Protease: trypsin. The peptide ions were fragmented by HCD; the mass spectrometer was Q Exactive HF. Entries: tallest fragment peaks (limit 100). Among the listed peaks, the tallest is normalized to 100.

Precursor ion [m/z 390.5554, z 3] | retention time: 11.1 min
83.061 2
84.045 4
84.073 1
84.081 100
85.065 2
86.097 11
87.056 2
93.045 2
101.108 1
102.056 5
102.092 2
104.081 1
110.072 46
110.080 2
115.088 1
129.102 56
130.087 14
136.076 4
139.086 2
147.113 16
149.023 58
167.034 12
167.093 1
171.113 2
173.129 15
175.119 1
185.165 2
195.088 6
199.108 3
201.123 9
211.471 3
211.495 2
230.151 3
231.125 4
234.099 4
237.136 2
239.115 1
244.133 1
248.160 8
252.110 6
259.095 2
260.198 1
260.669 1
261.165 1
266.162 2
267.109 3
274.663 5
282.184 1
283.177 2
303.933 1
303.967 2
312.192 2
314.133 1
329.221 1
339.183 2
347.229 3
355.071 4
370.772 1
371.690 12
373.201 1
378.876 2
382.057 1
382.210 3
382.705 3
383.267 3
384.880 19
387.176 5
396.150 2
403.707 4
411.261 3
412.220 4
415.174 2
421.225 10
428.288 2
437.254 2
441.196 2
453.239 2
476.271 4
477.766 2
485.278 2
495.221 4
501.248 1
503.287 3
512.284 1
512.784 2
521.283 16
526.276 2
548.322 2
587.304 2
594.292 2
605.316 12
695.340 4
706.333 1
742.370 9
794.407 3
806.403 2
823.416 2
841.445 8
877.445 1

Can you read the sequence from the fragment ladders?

The neutral mass of the precursor (m/z 390.5554, 3+) is 1168.644 Da.

For the y series, read from the C-terminus and start from water plus a proton (19.018):
y1 147.113: +128.095 = K
y2 248.160: +101.047 = T
y3 347.229: +99.069 = V
y4 476.271: +129.042 = E
y5 605.316: +129.045 = E
y6 742.370: +137.054 = H
y7 841.445: +99.075 = V
Spacing between the final y ion and MH+: 328.21 = a stretch that the mass alone does not identify

b ions: N-terminus first, starting mass one proton (1.007):
b? 329.221: +328.214 = a stretch that the mass alone does not identify
b? 428.288: +99.067 = V

Combined: <328.214>VHEEVTK. These steps give only the mass of each gap.

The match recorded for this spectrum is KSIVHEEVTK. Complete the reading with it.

328.214: KSI, 328.211 by calculation
Total: 1168.645 Da calculated, 1168.644 Da from the precursor.

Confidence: 0.99
Ion assignments: 84.081 -> immonium K-NH3, 129.102 -> y(1)-H2O, 110.072 -> immonium H, 384.880 -> parent-NH3+++, 147.113 -> y(1), 521.283 -> y(9)++, 130.087 -> y(1)-NH3, 371.690 -> y(6)++, 605.316 -> y(5), 86.097 -> immonium L/I, 421.225 -> y(7)++, 742.370 -> y(6), 248.160 -> y(2), 841.445 -> y(7), 274.663 -> b(5)-NH3++, 102.056 -> immonium E, 403.707 -> b(7)-NH3++, 476.271 -> y(4), 84.045 -> immonium E-H2O, 495.221 -> int. VHEE, 412.220 -> b(7)++, 347.229 -> y(3), 230.151 -> y(2)-H2O, 411.261 -> b(4)-NH3, 199.108 -> b(2)-NH3, 339.183 -> b(6)-NH3++, 587.304 -> y(5)-H2O, 437.254 -> int. SIVH, 312.192 -> b(3)-NH3, 453.239 -> b(8)-NH3++, 283.177 -> b(5)++, 477.766 -> y(8)++, 428.288 -> b(4), 396.150 -> int. HEE, 806.403 -> b(7)-NH3, 548.322 -> b(5)-NH3, 512.784 -> b(9)++ M+1, 512.284 -> b(9)++, 101.108 -> a(1), 329.221 -> b(3)